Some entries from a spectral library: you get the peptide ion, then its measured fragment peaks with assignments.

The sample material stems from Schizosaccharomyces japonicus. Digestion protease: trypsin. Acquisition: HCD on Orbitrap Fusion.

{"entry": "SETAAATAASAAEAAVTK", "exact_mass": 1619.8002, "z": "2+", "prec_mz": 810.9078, "mz": [173.476,217.083,244.131,248.162,300.122,315.167,318.131,347.230,371.160,389.170,398.207,414.201,415.187,418.269,424.185,442.196,460.206,469.242,486.225,489.306,495.223,501.232,513.235,531.244,540.285,543.246,589.274,596.272,602.286,607.822,614.284,618.350,632.292,643.320,667.309,671.342,673.321,685.322,689.387,693.873,702.351,703.338,726.351,744.355,756.360,760.425,774.363,792.898,801.907,815.395,825.394,843.416,847.458,914.444,918.495,929.477,989.533,1090.580,1143.601,1161.618,1214.638,1232.655,1303.693,1304.678], "intensity": [20,8,8,10,13,5,13,7,23,12,5,4,4,10,4,30,22,4,4,11,7,7,24,13,4,5,4,13,4,4,21,8,10,5,11,6,6,21,23,9,5,11,6,5,11,24,5,4,21,4,4,9,66,5,100,4,83,97,10,63,5,27,7,4], "ion": ["","b2","TAA internal","y2","b3-H2O","TAAA internal","b3","y3","b4-H2O","b4","","","","y4","","b5-H2O","b5","","","y5","","","b6-H2O","b6","","","","","","y14-H2O²⁺","b7-H2O","y6","b7","","","","","b8-H2O","y7","y16-H2O²⁺","","","","","b9-H2O","y8","b9","","precursor-H2O²⁺","","","","y9","","y10","","y11","y12","y13-H2O","y13","y14-H2O","y14","y15",""]}
Conf.: 99%

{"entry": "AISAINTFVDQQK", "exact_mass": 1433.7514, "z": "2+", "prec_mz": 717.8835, "mz": [100.304,100.413,100.564,102.139,136.075,143.108,147.112,147.304,152.100,157.070,157.133,169.133,171.112,173.466,173.485,181.511,185.128,185.167,193.630,238.120,254.149,268.129,272.159,286.139,301.112,321.156,325.187,339.166,343.198,357.176,381.754,518.258,539.787,560.279,617.318,634.328,667.854,699.846,700.341,735.379,764.394,845.427,865.263,865.440,882.448,958.509,961.472,962.456,979.483,981.522,1078.567,1092.557,1149.609,1163.607,1236.627,1250.631], "intensity": [3,3,3,3,5,4,5,5,4,3,14,5,5,45,22,4,8,5,4,6,13,10,10,9,5,6,18,16,20,15,5,19,20,7,19,24,6,5,6,13,20,11,5,24,29,8,10,13,56,8,100,21,8,11,15,23], "ion": ["","","","","","","y1","","","","a2","","","","","","b2","","","","b3-H2O","","b3","","","","b4-H2O","","b4","","","y4","","","y5","","","","","","y6","","","y7","","","y8-H2O","y8-NH3","y8","","","y9","","y10","","y11"]}
Conf.: 99%

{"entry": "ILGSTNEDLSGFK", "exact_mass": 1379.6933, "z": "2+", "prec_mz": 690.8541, "mz": [100.319,100.713,129.481,165.829,171.112,173.468,173.486,199.180,200.360,203.104,227.175,244.261,279.136,324.706,381.626,438.237,551.324,577.292,625.307,634.312,666.350,909.430,1001.693,1008.515,1010.478,1097.506,1136.518,1154.530,1155.533,1267.626,1268.609], "intensity": [3,3,5,6,5,75,18,42,5,5,18,6,8,6,7,8,7,6,7,8,12,21,9,10,14,11,8,97,100,10,8], "ion": ["","","","","LG internal","","","a2","","","b2","","","","","y4","y5","","y12-H2O²⁺","y12²⁺","y6","y8","","","y9","y10","y11-H2O","y11","y11+i","y12",""]}
Conf.: 99%